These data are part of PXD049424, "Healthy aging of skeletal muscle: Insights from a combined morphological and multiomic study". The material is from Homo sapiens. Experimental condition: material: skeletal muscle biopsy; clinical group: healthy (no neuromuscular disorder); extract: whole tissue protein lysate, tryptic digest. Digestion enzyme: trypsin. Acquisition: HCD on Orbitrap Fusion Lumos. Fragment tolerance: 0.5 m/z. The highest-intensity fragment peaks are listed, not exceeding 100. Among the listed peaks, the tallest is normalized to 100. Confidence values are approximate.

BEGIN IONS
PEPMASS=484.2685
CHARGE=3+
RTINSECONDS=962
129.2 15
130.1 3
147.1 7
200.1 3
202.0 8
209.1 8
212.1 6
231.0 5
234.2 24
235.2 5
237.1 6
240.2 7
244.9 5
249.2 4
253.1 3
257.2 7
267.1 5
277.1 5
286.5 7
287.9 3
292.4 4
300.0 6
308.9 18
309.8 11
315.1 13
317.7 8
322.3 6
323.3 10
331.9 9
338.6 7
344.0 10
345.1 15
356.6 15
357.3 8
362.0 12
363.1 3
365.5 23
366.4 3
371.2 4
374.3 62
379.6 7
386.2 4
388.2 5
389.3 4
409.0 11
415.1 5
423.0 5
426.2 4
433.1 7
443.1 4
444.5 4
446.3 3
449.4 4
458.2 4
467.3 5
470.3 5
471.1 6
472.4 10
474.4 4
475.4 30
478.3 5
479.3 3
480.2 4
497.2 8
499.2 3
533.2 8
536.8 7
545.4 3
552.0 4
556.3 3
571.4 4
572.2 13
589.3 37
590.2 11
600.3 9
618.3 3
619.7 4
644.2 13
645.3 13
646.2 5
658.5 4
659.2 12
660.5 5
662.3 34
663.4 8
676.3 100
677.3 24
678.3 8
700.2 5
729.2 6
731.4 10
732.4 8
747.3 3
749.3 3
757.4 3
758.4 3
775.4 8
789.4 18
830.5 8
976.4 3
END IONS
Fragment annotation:
129.2 b2²⁺ or y1-H2O
147.1 y1
234.2 y2
240.2 b2-NH3
257.2 b2
331.9 b5²⁺
338.6 y6²⁺
345.1 y3-NH3
362.0 y3
363.1 y3+i
386.2 b3
388.2 b6²⁺
458.2 y4-NH3
475.4 y4
572.2 y5-NH3
589.3 y5
590.2 y5+i
600.3 b10-H2O²⁺
662.3 b5
663.4 b5+i
676.3 y6
677.3 y6+i
757.4 b6-H2O
775.4 b6
789.4 y7
976.4 b8
Candidate: KKEFEISNLQSK [99%]
Theoretical neutral mass: 1449.7827 Da | Mass error: +0.6 ppm | Intensity explained: 44% | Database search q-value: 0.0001 | Protein: Myosin-2 (MYH2, Q9UKX2) | Residues: 1088-1099 | Organism: Homo sapiens | Precursor neutral mass: 1449.784 Da